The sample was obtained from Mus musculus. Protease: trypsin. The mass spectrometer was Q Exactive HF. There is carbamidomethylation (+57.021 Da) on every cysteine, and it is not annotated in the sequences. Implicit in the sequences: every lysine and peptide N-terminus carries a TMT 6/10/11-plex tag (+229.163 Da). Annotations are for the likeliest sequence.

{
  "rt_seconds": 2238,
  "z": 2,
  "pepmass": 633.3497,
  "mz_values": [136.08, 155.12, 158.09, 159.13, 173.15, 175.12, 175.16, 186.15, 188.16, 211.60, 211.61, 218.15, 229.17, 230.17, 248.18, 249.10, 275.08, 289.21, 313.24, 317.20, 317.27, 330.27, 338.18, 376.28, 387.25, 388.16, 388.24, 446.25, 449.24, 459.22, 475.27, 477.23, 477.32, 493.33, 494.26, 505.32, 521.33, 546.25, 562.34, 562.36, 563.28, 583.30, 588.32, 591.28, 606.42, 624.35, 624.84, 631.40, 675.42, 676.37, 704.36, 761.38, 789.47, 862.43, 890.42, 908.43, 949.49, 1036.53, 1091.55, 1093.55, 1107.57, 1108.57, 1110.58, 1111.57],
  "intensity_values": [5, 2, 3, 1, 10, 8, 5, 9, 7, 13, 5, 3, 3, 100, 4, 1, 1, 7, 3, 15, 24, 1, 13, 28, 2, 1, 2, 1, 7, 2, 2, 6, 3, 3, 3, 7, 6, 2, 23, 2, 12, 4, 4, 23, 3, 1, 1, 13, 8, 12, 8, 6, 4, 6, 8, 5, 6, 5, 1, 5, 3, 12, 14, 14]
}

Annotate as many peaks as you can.
376.28 [y1], 505.32 [y2], 562.34 [y3], 675.42 [y4], 789.47 [y5], 949.49 [y6], 317.20 [b1], 477.23 [b2], 591.28 [b3], 704.36 [b4], 761.38 [b5], 890.42 [b6], 459.22 [b2-H2O], 289.21 [a1], 449.24 [a2], 563.28 [a3], 676.37 [a4], 862.43 [a6], 624.35 [precursor-H2O++], 624.84 [precursor-NH3++], 388.16 [int CNL], 230.17 [intact tag]

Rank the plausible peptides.
SCNLGEK (99%)

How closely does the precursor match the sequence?
The theoretical m/z is 633.3498, which gives an error of -0.2 ppm.